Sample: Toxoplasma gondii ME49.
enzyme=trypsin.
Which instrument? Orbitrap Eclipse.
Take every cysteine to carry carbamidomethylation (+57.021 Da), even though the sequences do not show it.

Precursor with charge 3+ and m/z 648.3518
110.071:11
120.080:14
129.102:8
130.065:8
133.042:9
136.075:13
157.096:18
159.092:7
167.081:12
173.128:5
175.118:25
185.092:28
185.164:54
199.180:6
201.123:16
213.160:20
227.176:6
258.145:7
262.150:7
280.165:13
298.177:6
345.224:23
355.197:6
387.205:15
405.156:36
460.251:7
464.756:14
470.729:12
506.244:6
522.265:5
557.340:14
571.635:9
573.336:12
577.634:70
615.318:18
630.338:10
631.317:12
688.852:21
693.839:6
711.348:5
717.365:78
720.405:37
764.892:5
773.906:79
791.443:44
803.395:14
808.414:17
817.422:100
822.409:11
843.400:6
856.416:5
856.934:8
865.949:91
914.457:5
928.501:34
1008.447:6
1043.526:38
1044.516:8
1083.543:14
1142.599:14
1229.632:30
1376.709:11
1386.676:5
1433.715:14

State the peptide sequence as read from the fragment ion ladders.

The neutral mass of the precursor (m/z 648.3518, 3+) is 1942.034 Da.

The y-ion series, read from the C-terminus, with a start of 19.018 (water plus a proton):
y1 175.118: +156.100 = R
y3 345.224: +170.106 = a gap that may be A + V, or G + L/I (this step gives no order)
y4 460.251: +115.027 = D
y5 573.336: +113.085 = L/I
y6 720.405: +147.069 = F
y7 791.443: +71.038 = A
y8 928.501: +137.058 = H
y9 1043.526: +115.025 = D
y10 1142.599: +99.073 = V
y11 1229.632: +87.033 = S
y12 1376.709: +147.077 = F
y13 1433.715: +57.006 = G
From the last y ion up to MH+: 509.33 = a gap (residues unknown)

That gives [509.33]GFSVDHAFLD[170.106]R; these steps do not settle the rest. I and L are not distinguished.

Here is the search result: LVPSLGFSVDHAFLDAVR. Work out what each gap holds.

LVPSL accounts for the 509.33 gap (calc. 509.321).
AV accounts for the 170.106 gap (calc. 170.106).
Calculated mass 1942.031 Da; observed 1942.034 Da.

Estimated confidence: near certain, 99%
Fragment assignments: {"imm(H)": 110.071, "imm(F)": 120.080, "internal-PS-CO": 157.096, "internal-PS-H2O": 167.081, "internal-SL-CO": 173.128, "y1": 175.118, "internal-PS": 185.092, "a2": 185.164, "internal-SL": 201.123, "b2": 213.160, "internal-SLG": 258.145, "internal-PSL-H2O": 280.165, "internal-PSL": 298.177, "y3": 345.224, "internal-PSLG": 355.197, "y4": 460.251, "y8 2+": 464.756, "y9 2+": 522.265, "y5": 573.336, "y16 3+": 577.634, "y11 2+": 615.318, "y12 2+": 688.852, "y13 2+": 717.365, "y6": 720.405, "y14-H2O 2+": 764.892, "y14 2+": 773.906, "y7": 791.443, "y15-H2O 2+": 808.414, "y15 2+": 817.422, "y16-H2O 2+": 856.934, "y16 2+": 865.949, "y8": 928.501, "y9": 1043.526, "y10": 1142.599, "y11": 1229.632, "y12": 1376.709, "y13": 1433.715}